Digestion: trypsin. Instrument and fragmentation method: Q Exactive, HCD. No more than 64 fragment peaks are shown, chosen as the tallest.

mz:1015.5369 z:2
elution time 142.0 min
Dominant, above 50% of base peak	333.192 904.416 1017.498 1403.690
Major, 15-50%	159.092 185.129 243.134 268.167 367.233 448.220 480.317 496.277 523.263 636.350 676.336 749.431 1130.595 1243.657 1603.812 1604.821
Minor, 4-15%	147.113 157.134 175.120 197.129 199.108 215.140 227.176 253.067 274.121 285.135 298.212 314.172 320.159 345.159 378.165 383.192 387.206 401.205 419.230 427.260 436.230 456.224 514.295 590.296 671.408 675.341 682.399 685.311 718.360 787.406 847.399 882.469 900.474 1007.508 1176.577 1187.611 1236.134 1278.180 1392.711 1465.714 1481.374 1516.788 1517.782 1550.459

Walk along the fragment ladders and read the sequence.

Since the precursor at m/z 1015.5369 has charge 2+, its neutral mass is 2029.059 Da.

For the y series, read from the C-terminus and start from water plus a proton (19.018):
y1 147.113: +128.095 = K
y2 333.192: +186.079 = W
y3 448.220: +115.028 = D
y5 590.296: +142.076 = tentatively A + A
y6 718.360: +128.064 = Q
y7 847.399: +129.039 = E
y8 904.416: +57.017 = G
y9 1017.498: +113.082 = L/I
y10 1130.595: +113.097 = L/I
y12 1403.690: +273.095 = perhaps C(+57.02) + L/I, or S + W (order unknown)
y13 1516.788: +113.098 = L/I
y14 1603.812: +87.024 = S
From the final y ion to the whole peptide (MH+): 426.25 = an unresolved gap

b ions read from the N-terminal end; the starting point is a proton (1.007):
b2 185.129: +184.122 = perhaps A + L/I (order unknown)
b3 298.212: +113.083 = L/I
b4 427.260: +129.048 = E
b5 514.295: +87.035 = S
b7 787.406: +273.111 = perhaps C(+57.02) + L/I, or S + W (order unknown)
b8 900.474: +113.068 = L/I

Given the precursor mass, the b ion at 787.406 and the y ion at 1403.690 break bonds that are 160.02 apart: C(+57.02)

Sequence with mass gaps: [gap 184.122]LESLC[+57.0215]LLLGEQ[gap 142.076]DWK. Leu and Ile weigh the same, so both are written L.

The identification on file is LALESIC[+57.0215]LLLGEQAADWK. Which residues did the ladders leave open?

LA weighs 184.121, for the gap of 184.122.
AA weighs 142.074, for the gap of 142.076.
The peptide's calculated mass is 2029.055 Da.

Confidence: 0.99
Interpreted peaks: 147.11 y1, 157.13 a2, 159.09 immonium W, 185.13 b2, 215.14 int LE-CO, 227.18 int LL, 243.13 int LE, 274.12 int IC[+57.0215], 298.21 b3, 314.17 int ALE, 333.19 y2, 387.21 int IC[+57.0215]L, 401.21 int ALES, 427.26 b4, 448.22 y3, 496.28 b5-H2O, 514.30 b5, 590.30 y5, 718.36 y6, 787.41 b7, 847.40 y7, 882.47 b8-H2O, 900.47 b8, 904.42 y8, 1017.50 y9, 1130.60 y10, 1243.66 y11, 1403.69 y12, 1516.79 y13, 1517.78 y13 isotope, 1603.81 y14, 1604.82 y14 isotope